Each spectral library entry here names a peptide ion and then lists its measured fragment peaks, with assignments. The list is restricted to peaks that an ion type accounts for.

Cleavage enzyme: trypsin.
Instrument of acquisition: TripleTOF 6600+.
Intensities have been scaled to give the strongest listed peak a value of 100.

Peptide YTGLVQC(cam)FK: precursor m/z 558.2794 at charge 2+
120.081 11 imm(F)
159.076 5 int TG
237.126 16 a2
322.143 11 b3
407.235 19 a4
435.228 11 b4
549.773 16 parent-17^2+
582.273 27 y4
681.339 38 y5
794.429 11 y6
851.451 100 y7
952.501 17 y8
Confidence in the match: 99%

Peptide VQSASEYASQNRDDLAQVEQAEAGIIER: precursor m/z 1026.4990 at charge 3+
228.136 71 b2
246.108 10 int SAS
297.159 15 b3-18
368.196 20 b4-18
386.200 10 b4
417.254 30 y3
456.211 10 b5-17
585.252 10 b6-17
587.350 27 y5
658.389 41 y6
765.329 15 b7
787.439 26 y7
836.380 15 b8
841.453 20 y8-17
858.471 41 y8
859.900 15 b16-17^2+
932.444 15 b17^2+
981.975 15 b18^2+
986.510 86 y9
1115.577 100 y10
1121.556 35 y20^2+
1214.632 66 y11
1342.697 30 y12
1396.689 15 y13-17
1413.733 20 y13
1417.174 15 y26-17^2+
1425.684 93 y26^2+
2476.210 41 y22
2605.283 16 y23
2692.313 25 y24
Confidence in the match: 99%

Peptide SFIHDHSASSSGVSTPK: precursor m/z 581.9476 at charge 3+
207.113 18 a2
235.107 45 b2
244.164 60 y2
369.173 18 b6^2+
412.686 27 b7^2+
432.253 27 y4
448.204 27 b8^2+
491.728 27 b9^2+
588.333 55 y6
675.367 64 y7
689.823 18 y14-18^2+
755.371 73 y15^2+
849.422 100 y9
920.481 36 y10
1259.578 18 y13
1396.631 55 y14
1482.640 8 b15-18
Confidence in the match: 99%

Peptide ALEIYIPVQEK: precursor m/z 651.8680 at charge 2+
147.113 4 y1
157.134 26 a2
185.130 24 b2
314.172 51 b3
399.261 4 a4
427.250 15 b4
590.320 6 b5
600.334 100 y5
703.392 5 b6
713.419 16 y6
876.485 35 y7
989.559 12 y8
1118.611 5 y9
Confidence in the match: 99%